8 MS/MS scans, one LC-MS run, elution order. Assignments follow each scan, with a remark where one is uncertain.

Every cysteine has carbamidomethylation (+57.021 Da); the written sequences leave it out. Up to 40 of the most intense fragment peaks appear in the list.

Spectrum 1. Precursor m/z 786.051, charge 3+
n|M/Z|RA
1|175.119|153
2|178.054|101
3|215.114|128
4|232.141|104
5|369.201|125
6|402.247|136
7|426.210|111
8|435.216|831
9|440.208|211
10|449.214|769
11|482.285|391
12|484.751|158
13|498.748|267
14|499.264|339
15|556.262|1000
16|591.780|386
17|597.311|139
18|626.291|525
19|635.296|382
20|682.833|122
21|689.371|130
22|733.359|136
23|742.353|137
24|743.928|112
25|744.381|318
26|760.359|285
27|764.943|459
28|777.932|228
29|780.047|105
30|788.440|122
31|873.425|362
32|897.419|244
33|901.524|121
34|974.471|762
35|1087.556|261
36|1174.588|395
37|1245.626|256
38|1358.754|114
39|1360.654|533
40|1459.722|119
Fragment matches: 175.119 y1+ +R, 232.141 y2+ +G, 369.201 y3+ +H, 482.285 y4+ +L, 597.311 y5+ +D, 744.381 y6+ +F, 873.425 y7+ +E, 974.471 y8+ +T, 1087.556 y9+ +L, 1174.588 y10+ +S, 1245.626 y11+ +A, 1360.654 y12+ +D, 1459.722 y13+ +V, 499.264 b4+, 760.359 b7+ +SSS, 897.419 b8+ +H, 449.214 b8++, 498.748 b9++ +V, 556.262 b10++ +D, 591.780 b11++ +A, 635.296 b12++ +S, 215.114 y2-NH3+, 440.208 b8-H2O++, 626.291 b12-H2O++, 682.833 b13-H2O++, 733.359 b14-H2O++, 780.047 precursor-H2O+++
Leading candidate: INRN[Deamidated]SSSHVDASLTEFDLHGR (more likely than not); IN[Deamidated]RNSSSHVDASLTEFDLHGR (less likely)
The site of the modification is ambiguous.

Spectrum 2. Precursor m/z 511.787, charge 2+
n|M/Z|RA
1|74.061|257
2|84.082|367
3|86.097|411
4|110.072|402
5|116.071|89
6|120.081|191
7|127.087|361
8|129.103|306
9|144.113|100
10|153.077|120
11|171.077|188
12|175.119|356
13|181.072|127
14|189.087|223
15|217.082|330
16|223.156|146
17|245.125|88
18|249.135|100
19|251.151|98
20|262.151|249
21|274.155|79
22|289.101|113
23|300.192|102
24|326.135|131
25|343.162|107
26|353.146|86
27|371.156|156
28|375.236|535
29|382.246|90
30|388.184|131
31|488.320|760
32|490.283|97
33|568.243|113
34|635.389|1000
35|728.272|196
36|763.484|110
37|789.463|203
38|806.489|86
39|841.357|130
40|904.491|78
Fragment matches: 175.119 y1+ +R, 262.151 y2+ +S, 375.236 y3+ +I, 488.320 y4+ +I, 635.389 y5+ +F, 806.489 y6+ +K[Carbamyl], 217.082 b2+ +TD, 388.184 b3+ +K[Carbamyl], 245.125 y2-NH3+, 789.463 y6-NH3+, 904.491 y7-NH3+, 371.156 b3-NH3+, 74.061 a1+, 189.087 a2+, 86.097 imm L/I, 120.081 imm F
Leading candidate: TDK[Carbamyl]FIISR (highly likely)

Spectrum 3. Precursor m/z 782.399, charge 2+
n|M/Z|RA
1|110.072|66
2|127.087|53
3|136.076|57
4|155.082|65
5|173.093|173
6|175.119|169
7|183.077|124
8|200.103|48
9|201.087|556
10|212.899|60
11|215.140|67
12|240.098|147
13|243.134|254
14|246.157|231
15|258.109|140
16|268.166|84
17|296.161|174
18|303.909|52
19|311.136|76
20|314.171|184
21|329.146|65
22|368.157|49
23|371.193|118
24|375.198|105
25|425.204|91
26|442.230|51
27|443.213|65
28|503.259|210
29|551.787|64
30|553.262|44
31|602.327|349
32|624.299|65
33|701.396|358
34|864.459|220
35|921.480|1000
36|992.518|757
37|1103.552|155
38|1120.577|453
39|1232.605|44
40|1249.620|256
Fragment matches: 175.119 y1+ +R, 246.157 y2+ +A, 375.198 y3+ +E, 503.259 y4+ +Q, 602.327 y5+ +V, 701.396 y6+ +V, 864.459 y7+ +Y, 921.480 y8+ +G, 992.518 y9+ +A, 1120.577 y10+ +Q, 1249.620 y11+ +E, 201.087 b2+ +EA, 314.171 b3+ +L, 443.213 b4+ +E, 1103.552 y10-NH3+, 551.787 y10-H2O++, 183.077 b2-H2O+, 296.161 b3-H2O+, 425.204 b4-H2O+, 553.262 b5-H2O+, 624.299 b6-H2O+, 173.093 a2+, 200.103 internal QA, 215.140 internal LE-CO, 240.098 internal EQ-H2O, 243.134 internal LE, 258.109 internal EQ, 311.136 internal EQA-H2O, 329.146 internal EQA, 371.193 internal LEQ, 442.230 internal ALEQ, 136.076 imm Y
Leading candidate: EALEQAGYVVQEAR with an M+1 precursor (almost certain)

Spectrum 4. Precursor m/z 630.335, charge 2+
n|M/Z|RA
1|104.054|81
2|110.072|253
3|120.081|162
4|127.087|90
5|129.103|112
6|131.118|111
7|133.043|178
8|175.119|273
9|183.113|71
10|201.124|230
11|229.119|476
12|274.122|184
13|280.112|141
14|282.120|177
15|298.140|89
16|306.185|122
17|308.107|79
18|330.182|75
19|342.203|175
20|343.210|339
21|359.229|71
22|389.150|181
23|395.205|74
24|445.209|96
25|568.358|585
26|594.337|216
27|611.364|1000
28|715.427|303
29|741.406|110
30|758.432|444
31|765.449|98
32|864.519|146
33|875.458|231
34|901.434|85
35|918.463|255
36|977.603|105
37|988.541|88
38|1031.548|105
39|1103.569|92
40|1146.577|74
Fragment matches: 175.119 y1+ +R, 343.210 y3+ +PA, 611.364 y5+ +PK[Carbamyl], 306.185 y5++, 758.432 y6+ +F, 918.463 y7+ +C, 1031.548 y8+ +L, 1146.577 y9+ +D, 229.119 b2+ +ID, 342.203 b3+ +L, 594.337 y5-NH3+, 741.406 y6-NH3+, 901.434 y7-NH3+, 201.124 a2+, 274.122 internal LC, 280.112 internal CF-CO, 308.107 internal CF, 389.150 internal DLC, 120.081 imm F, 133.043 imm C(cam)
Leading candidate: IDLCFPK[Carbamyl]PAR (highly likely)

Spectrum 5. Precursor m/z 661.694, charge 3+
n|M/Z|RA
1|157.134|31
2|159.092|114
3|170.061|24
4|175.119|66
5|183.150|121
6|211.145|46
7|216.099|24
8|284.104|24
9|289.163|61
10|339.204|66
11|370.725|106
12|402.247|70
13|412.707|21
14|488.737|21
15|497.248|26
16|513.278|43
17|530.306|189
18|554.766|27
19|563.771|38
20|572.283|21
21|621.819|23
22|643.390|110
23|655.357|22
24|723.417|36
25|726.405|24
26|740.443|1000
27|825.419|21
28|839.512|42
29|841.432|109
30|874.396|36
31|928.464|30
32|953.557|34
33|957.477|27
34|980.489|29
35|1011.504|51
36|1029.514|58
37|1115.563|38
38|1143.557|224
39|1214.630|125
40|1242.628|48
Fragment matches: 175.119 y1+ +R, 289.163 y3+ +GG, 402.247 y4+ +L, 530.306 y5+ +Q, 643.390 y6+ +I, 740.443 y7+ +P, 370.725 y7++, 839.512 y8+ +V, 953.557 y9+ +N, 726.405 b6+, 841.432 b7+ +D, 928.464 b8+ +S, 1029.514 b9+ +T, 1143.557 b10+ +N, 572.283 b10++, 1242.628 b11+ +V, 621.819 b11++, 513.278 y5-NH3+, 723.417 y7-NH3+, 284.104 b2-NH3+, 412.707 b7-NH3++, 1011.504 b9-H2O+, 563.771 b10-NH3++, 1115.563 a10+, 1214.630 a11+, 655.357 precursor-H2O+++, 183.150 internal PI-CO, 211.145 internal PI, 216.099 internal TN, 339.204 internal PIQ, 159.092 imm W
Leading candidate: WNLRGVDSTNVPIQLGGR with an M+1 precursor (almost certain)

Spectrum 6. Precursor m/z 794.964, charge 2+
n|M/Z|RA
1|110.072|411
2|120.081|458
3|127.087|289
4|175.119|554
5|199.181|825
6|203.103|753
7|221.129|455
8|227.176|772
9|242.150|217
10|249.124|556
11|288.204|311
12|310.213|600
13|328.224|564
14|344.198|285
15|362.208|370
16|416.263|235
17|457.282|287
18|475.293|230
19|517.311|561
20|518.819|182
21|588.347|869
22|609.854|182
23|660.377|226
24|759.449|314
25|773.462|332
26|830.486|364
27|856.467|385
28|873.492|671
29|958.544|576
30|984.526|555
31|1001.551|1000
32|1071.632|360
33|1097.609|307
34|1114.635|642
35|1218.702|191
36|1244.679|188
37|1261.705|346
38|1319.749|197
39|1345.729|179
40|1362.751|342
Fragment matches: 175.119 y1+ +R, 288.204 y2+ +L, 416.263 y3+ +Q, 517.311 y4+ +T, 588.347 y5+ +A, 759.449 y6+ +K[Carbamyl], 873.492 y7+ +N, 1001.551 y8+ +Q, 1114.635 y9+ +L, 1261.705 y10+ +F, 1362.751 y11+ +T, 227.176 b2+ +LL, 328.224 b3+ +T, 475.293 b4+ +F, 830.486 b7+ +LQN, 856.467 y7-NH3+, 984.526 y8-NH3+, 1097.609 y9-NH3+, 1244.679 y10-NH3+, 1345.729 y11-NH3+, 310.213 b3-H2O+, 457.282 b4-H2O+, 199.181 a2+, 221.129 internal TF-CO, 242.150 internal LQ, 249.124 internal TF, 344.198 internal LTF-H2O, 362.208 internal LTF, 120.081 imm F
Leading candidate: LLTFLQNK[Carbamyl]ATQLR (highly likely)

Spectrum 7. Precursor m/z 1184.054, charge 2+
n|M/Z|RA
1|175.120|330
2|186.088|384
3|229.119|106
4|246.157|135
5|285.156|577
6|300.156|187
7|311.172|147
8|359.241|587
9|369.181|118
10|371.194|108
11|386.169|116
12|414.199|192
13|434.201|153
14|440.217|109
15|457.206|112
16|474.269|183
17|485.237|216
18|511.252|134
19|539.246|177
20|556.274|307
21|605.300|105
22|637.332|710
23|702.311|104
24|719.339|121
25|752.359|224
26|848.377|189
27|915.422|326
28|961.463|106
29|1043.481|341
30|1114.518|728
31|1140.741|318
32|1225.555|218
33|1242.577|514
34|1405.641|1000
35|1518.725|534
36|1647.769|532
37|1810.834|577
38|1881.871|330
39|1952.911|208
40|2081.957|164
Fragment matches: 175.120 y1+ +R, 246.157 y2+ +A, 359.241 y3+ +L, 474.269 y4+ +D, 637.332 y5+ +Y, 752.359 y6+ +D, 915.422 y7+ +Y, 1043.481 y8+ +Q, 1114.518 y9+ +A, 1242.577 y10+ +Q, 1405.641 y11+ +Y, 1518.725 y12+ +L, 1647.769 y13+ +E, 1810.834 y14+ +Y, 1881.871 y15+ +A, 1952.911 y16+ +A, 2081.957 y17+ +E, 186.088 b2+ +NA, 285.156 b3+ +V, 414.199 b4+ +E, 485.237 b5+ +A, 556.274 b6+ +A, 719.339 b7+ +Y, 848.377 b8+ +E, 961.463 b9+ +L, 1225.555 y10-NH3+, 539.246 b6-NH3+, 702.311 b7-NH3+, 229.119 internal VE, 300.156 internal AVE, 371.194 internal AVEA
Leading candidate: NAVEAAYELYQAQYDYDLAR with an M+1 precursor (almost certain)

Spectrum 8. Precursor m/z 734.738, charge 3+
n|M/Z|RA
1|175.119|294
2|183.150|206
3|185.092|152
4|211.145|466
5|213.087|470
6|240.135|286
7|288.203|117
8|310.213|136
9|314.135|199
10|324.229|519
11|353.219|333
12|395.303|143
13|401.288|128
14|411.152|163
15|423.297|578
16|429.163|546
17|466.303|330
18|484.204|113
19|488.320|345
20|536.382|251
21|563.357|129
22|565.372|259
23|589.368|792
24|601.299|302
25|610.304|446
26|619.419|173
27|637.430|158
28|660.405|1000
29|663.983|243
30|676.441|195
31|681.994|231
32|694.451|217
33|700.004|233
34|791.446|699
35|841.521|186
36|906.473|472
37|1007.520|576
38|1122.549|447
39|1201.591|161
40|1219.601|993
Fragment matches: 175.119 y1+ +R, 288.203 y2+ +L, 401.288 y3+ +L, 488.320 y4+ +S, 589.368 y5+ +T, 660.405 y6+ +A, 791.446 y7+ +M, 906.473 y8+ +D, 1007.520 y9+ +T, 1122.549 y10+ +D, 1219.601 y11+ +P, 610.304 y11++, 240.135 b2+ +[Carbamyl]-VP, 353.219 b3+ +L, 466.303 b4+ +I, 565.372 b5+ +V, 1201.591 y11-H2O+, 601.299 y11-H2O++, 183.150 internal PL-CO, 185.092 internal PD-CO, 211.145 internal PL, 213.087 internal PD, 314.135 internal PDT, 324.229 internal PLI, 423.297 internal PLIV, 429.163 internal PDTD, 536.382 internal PLIVL, 637.430 internal PLIVLT
Leading candidate: [Carbamyl]-VPLIVLTGFPDTDMATSLLR (more likely than not)

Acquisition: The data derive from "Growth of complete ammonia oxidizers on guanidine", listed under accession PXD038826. The biological material was derived from Candidatus Nitrospira inopinata. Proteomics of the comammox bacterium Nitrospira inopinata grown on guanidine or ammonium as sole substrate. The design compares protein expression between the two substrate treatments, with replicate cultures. Digestion enzyme: trypsin. The mass spectrometer used was Q Exactive HF, with HCD as the fragmentation method.